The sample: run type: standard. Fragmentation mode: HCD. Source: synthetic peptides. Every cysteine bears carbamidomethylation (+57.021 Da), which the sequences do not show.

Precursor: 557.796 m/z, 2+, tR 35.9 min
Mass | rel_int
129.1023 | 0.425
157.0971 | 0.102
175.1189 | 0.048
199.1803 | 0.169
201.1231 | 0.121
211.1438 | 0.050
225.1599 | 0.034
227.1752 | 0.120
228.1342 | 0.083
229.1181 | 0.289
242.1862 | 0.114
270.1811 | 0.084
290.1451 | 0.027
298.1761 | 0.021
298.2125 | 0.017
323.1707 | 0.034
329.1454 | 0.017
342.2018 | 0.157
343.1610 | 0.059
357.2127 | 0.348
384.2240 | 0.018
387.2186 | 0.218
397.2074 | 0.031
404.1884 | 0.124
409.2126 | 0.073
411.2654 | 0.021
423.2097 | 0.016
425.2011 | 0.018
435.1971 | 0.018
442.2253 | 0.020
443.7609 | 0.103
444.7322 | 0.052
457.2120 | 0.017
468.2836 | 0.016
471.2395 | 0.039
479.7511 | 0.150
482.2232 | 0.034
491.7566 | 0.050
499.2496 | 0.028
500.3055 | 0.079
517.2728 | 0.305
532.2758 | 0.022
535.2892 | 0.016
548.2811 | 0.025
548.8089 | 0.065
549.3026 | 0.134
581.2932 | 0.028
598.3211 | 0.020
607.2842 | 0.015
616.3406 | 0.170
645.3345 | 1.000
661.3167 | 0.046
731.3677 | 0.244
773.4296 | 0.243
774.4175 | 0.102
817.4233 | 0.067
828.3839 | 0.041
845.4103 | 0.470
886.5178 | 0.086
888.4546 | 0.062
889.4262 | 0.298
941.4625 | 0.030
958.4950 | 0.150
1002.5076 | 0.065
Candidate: GVINDVINDR (99%)
Modified residues: none | Elemental formula: C46H79N15O17 | Explained intensity: 38% | Cleavages seen: 8 of 9 | Neutral mass: 1113.577 Da | Residues the ladder does not order: G1-V2
Identified fragments: 175.12 is y(1); 290.15 is y(2); 404.19 is y(3); 517.27 is y(4); 616.34 is y(5); 731.37 is y(6); 845.41 is y(7); 423.21 is y(7)^2+; 958.50 is y(8); 479.75 is y(8)^2+; 157.10 is b(2); 270.18 is b(3); 384.22 is b(4); 499.25 is b(5); 598.32 is b(6); 828.38 is y(7)-17; 941.46 is y(8)-17; 471.24 is y(8)-17^2+; 482.22 is b(5)-17; 581.29 is b(6)-17; 129.10 is a(2); 242.19 is a(3); 329.15 is internal NDV; 343.16 is internal IND